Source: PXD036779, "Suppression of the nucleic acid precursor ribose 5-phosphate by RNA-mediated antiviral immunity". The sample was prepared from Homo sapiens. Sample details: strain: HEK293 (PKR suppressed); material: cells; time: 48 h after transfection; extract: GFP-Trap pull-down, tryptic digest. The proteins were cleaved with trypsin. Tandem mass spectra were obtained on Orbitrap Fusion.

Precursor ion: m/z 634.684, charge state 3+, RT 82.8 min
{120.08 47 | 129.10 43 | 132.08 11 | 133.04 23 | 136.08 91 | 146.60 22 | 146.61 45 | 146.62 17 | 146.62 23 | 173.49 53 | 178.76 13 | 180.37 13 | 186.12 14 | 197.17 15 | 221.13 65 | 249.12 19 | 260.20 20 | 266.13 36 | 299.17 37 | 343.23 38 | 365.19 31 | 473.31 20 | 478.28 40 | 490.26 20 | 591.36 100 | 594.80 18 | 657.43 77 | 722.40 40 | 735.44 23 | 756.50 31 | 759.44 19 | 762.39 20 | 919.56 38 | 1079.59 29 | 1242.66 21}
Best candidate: HQVLIMTC[Carbamidomethyl]YVALNVLK (99%)
Mods: carbamidomethylation on C8; Elemental formula: C86H144N22O22S2; Monoisotopic mass: 1901.0267 Da; Bond coverage: 11 of 15; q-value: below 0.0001; Protein: Endoribonuclease Dicer (DICER1, Q9UPY3); Residues: 145-160; Protein's organism: Homo sapiens; Neutral mass: 1901.030 Da; Residues whose order the peaks leave open: H1-Q2, A11-L12, N13-V14, L15-K16
Ion assignments:
y(2) 260.20
y(4) 473.31
y(6) 657.43
y(7) 756.50
y(8) 919.56
y(9) 1079.59
b(2) 266.13
b(3) 365.19
b(4) 478.28
b(5) 591.36
b(6) 722.40
y(1)-H2O 129.10
internal ALN 299.17
imm C(cam) 133.04
imm Y 136.08